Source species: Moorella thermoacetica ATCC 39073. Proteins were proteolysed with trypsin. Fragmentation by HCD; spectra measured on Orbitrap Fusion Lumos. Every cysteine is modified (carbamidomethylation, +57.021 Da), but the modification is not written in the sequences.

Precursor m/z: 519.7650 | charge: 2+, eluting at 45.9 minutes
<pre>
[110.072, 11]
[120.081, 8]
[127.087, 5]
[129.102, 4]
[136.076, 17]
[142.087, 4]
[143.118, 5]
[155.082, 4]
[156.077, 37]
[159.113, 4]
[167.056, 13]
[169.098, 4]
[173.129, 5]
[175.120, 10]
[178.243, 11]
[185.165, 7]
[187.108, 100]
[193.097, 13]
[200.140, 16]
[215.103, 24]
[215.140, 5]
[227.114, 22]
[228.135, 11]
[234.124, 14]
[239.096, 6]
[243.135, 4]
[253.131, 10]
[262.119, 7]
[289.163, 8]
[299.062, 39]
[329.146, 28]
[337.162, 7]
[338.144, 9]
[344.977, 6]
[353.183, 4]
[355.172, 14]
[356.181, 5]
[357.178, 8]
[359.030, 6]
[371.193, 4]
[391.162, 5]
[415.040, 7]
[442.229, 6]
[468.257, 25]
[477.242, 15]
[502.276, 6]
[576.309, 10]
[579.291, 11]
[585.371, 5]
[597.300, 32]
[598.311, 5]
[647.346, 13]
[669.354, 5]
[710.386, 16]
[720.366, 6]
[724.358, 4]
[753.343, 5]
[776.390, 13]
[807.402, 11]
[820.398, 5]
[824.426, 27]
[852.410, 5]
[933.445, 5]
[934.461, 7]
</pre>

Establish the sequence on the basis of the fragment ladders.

The 2+ precursor at m/z 519.7650 corresponds to a neutral mass of 1037.515 Da.

y series, reading in from the C-terminus, initial value water plus a proton (19.018):
y1 156.077: +137.059 = H
y2 227.114: +71.037 = A
y3 355.172: +128.058 = Q
y4 468.257: +113.085 = L/I
y5 597.300: +129.043 = E
y6 710.386: +113.086 = L/I
y7 824.426: +114.040 = N
From the last y ion up to MH+: 214.10 = a gap (could be D + V, in either order)

b series, read from the N-terminus, starting from a proton (1.007):
b2 215.103: +214.096 = a gap (could be D + V, in either order)
b3 329.146: +114.043 = N
b4 442.229: +113.083 = L/I

Combined: [gap 214.096]NLELQAH. These steps give only the mass of each gap. Each L may be isoleucine.

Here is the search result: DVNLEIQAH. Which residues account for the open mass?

214.096 Da is DV, whose residues add up to 214.095.
Its calculated mass is 1037.514 Da, and the precursor gives 1037.515.

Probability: 99%
Fragment assignments: 156.077 y1, 227.114 y2, 355.172 y3, 468.257 y4, 597.300 y5, 710.386 y6, 824.426 y7, 215.103 b2, 329.146 b3, 442.229 b4, 337.162 y3-H2O, 338.144 y3-NH3, 579.291 y5-H2O, 807.402 y7-NH3, 187.108 a2, 200.140 internal-NL-CO, 215.140 internal-LE-CO, 228.135 internal-NL, 243.135 internal-LE, 353.183 internal-EIQ-H2O, 357.178 internal-NLE, 371.193 internal-EIQ, 110.072 imm(H)